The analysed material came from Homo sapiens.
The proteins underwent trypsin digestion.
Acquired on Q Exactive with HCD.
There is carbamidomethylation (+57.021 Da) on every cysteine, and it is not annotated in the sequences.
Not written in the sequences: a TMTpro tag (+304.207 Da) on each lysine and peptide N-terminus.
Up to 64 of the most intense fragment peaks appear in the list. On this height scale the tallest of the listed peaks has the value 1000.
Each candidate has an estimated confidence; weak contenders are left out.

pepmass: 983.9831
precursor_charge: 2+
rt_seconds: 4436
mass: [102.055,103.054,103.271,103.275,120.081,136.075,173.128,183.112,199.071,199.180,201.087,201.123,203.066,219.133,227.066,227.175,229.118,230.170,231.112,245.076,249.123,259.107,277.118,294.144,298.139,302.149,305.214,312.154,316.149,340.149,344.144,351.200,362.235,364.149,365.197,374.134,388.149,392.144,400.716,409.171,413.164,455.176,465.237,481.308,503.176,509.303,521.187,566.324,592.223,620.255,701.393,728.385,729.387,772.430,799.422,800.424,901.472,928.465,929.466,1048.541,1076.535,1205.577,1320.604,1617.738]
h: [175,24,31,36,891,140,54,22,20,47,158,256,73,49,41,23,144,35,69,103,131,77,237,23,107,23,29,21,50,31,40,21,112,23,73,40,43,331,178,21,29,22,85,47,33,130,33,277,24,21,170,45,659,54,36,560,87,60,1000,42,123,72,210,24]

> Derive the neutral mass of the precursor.
1965.952 Da, which is the difference m/z − 1.00728 multiplied by 2.

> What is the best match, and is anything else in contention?
GFGYAEFEDLDSLLS
Confidence in the match: 99%

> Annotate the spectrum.
y2 at 219.133 | b1 at 362.235 | b2 at 509.303 | b3 at 566.324 | b4 at 729.387 | b5 at 800.424 | b6 at 929.466 | b7 at 1076.535 | b8 at 1205.577 | b9 at 1320.604 | y2-H2O at 201.123 | b12-H2O at 1617.738 | a2 at 481.308 | a4 at 701.393 | a5 at 772.430 | a6 at 901.472 | a7 at 1048.541 | internal LL-CO at 199.180 | internal AE at 201.087 | internal DS at 203.066 | internal ED-H2O at 227.066 | internal LL at 227.175 | internal DL at 229.118 | internal ED at 245.076 | internal EF-CO at 249.123 | internal EF-H2O at 259.107 | internal EF at 277.118 | internal LDS-H2O at 298.139 | internal LDS at 316.149 | internal DLD at 344.144 | internal YAE at 364.149 | internal FED-H2O at 374.134 | internal FED at 392.144 | internal EFED at 521.187 | imm(E) at 102.055 | imm(F) at 120.081 | imm(Y) at 136.075 | intact tag at 305.214

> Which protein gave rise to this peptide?
Eukaryotic translation initiation factor 4B (EIF4B, P23588), residues 138 to 152.

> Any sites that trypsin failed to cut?
Zero missed sites.

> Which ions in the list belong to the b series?
b1, b2, b3, b4, b5, b6, b7, b8 and b9.